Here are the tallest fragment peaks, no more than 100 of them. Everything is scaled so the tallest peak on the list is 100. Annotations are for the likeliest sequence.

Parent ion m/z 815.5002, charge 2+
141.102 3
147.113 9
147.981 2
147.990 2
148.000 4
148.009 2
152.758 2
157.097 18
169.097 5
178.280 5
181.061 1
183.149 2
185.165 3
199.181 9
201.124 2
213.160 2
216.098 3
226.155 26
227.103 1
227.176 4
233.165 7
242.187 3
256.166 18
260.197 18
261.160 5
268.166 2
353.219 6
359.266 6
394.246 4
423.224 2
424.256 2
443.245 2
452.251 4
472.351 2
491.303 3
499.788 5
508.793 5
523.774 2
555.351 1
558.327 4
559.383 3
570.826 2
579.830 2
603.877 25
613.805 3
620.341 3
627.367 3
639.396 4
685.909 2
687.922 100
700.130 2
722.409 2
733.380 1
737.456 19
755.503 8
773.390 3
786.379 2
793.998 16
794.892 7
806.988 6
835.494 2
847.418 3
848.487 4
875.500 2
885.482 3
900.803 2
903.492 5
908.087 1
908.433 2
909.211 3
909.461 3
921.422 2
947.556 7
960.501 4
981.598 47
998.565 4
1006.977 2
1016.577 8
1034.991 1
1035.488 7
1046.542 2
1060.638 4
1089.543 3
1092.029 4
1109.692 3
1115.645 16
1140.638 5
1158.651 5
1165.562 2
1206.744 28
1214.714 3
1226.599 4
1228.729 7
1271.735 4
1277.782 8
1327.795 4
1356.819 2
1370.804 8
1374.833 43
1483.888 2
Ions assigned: 147.113 is y_1 +K; 260.197 is y_2 +L; 359.266 is y_3 +V; 472.351 is y_4 +L; 559.383 is y_5 +S; 755.503 is y_7 +PV; 981.598 is y_9 +PE; 491.303 is y_9^2; 1109.692 is y_10 +K; 555.351 is y_10^2; 1206.744 is y_11 +P; 603.877 is y_11^2; 1277.782 is y_12 +A; 639.396 is y_12^2; 1374.833 is y_13 +P; 687.922 is y_13^2; 737.456 is y_14^2 +V; 157.097 is b_1 +(carb)-I; 256.166 is b_2 +V; 353.219 is b_3 +P; 424.256 is b_4 +A; 875.500 is b_8; 1158.651 is b_11 +PVS; 579.830 is b_11^2; 1271.735 is b_12 +L; 1370.804 is b_13 +V; 685.909 is b_13^2; 1483.888 is b_14 +L; 242.187 is y_2-H2O; 1356.819 is y_13-H2O; 1140.638 is b_11-H2O; 570.826 is b_11-H2O^2; 627.367 is b_12-H2O^2; 806.988 is p-NH3^2; 141.102 is internal-PA-CO; 169.097 is internal-PA; 185.165 is internal-LV-CO; 201.124 is internal-SL; 213.160 is internal-LV; 226.155 is internal-PK; 227.103 is internal-PE; 268.166 is internal-VPA; 394.246 is internal-PAPK; 423.224 is internal-PEPV; 452.251 is internal-PKPE; 620.341 is internal-PAPKPE
Match: (carb)-IVPAPKPEPVSLVLK
Confidence in the match: favoured, 80%
Close rivals: none of these - outside chance, 20%

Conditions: Species in the dataset: Homo sapiens and Mus musculus. Recorded for this sample: genotype: JMJD5 wild type. Cleavage enzyme: trypsin. The mass spectrometer used was Orbitrap Fusion Lumos, with HCD as the fragmentation method.